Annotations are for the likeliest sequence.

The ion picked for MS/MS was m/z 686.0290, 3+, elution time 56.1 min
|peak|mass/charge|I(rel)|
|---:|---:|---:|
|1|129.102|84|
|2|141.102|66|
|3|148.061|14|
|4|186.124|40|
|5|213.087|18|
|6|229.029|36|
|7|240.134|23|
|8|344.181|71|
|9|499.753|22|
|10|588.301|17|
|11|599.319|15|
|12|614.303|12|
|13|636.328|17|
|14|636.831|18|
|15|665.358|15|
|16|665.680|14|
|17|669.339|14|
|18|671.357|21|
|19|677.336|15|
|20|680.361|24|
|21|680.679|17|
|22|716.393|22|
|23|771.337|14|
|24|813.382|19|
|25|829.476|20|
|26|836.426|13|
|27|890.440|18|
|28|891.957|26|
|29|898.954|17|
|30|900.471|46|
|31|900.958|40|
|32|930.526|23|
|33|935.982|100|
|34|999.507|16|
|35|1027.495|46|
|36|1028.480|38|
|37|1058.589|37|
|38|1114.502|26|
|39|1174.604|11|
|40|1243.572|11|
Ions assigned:
mz,ion
148.06,y1
240.13,b2-NH3
499.75,b8++
614.30,b11++
636.83,y12++
680.36,parent-NH3+++
716.39,y6
829.48,y7
836.43,y15++
891.96,y16-NH3++
900.47,y16++
930.53,y8
935.98,y17++
1058.59,y10
Ranked matches: {"K[Carbamidomethyl]AQQRDVDGATLARLDLE": 0.55, "[Carbamidomethyl]-KAQQRDVDGATLARLDLE": 0.30}
The doubt is over which residue is modified.
From protein: Alpha-internexin (INA, Q16352)
Species: Homo sapiens

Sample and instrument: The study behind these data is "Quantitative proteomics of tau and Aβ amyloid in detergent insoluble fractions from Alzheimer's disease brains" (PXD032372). The biological source of the sample is Homo sapiens. Conditions of this sample: material: frontal cortex; clinical group: Alzheimer's disease. Proteins were subjected to digestion with Lys-N. Spectra were acquired by HCD fragmentation; the instrument was Orbitrap Eclipse.